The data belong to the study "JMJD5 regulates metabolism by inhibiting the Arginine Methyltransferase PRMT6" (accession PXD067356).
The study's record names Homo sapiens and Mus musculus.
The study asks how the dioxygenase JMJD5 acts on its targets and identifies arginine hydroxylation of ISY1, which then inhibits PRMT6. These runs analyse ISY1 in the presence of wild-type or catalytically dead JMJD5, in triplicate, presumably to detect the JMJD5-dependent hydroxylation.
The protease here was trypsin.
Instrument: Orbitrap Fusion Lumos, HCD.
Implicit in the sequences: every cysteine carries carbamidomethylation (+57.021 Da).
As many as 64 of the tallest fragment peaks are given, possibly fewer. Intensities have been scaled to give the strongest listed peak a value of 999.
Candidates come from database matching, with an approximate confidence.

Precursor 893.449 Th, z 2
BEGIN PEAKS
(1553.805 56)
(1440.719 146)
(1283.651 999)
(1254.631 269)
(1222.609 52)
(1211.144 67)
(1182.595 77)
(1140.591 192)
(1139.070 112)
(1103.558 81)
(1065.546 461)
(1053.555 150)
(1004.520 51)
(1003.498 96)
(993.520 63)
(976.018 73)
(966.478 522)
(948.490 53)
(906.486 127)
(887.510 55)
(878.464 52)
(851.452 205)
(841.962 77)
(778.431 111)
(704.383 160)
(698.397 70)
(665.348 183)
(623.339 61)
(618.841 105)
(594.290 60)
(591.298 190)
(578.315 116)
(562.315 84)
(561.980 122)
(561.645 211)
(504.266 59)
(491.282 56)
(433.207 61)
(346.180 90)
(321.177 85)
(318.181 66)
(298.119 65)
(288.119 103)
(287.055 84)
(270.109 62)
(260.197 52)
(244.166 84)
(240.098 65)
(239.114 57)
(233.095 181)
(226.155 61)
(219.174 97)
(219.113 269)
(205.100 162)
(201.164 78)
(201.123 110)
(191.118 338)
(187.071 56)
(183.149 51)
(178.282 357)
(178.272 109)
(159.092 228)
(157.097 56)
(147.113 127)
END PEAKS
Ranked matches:
- TMLWNSFQISSGISSK | confident, 99%
Formula: C79H124N20O25S; Cleavages seen: 12 of 15; Protein match: HAUS augmin-like complex subunit 6 (HAUS6, Q7Z4H7); Protein positions: 751-766; Organism: Homo sapiens; Residues whose order the peaks leave open: T1-M2, G12-I13
Fragment assignments: 147.11: y1, 321.18: y3, 491.28: y5, 578.32: y6, 665.35: y7, 778.43: y8, 906.49: y9, 1053.56: y10, 1140.59: y11, 1254.63: y12, 1440.72: y13, 1553.81: y14, 233.10: b2, 346.18: b3, 205.10: a2, 318.18: a3, 159.09: imm W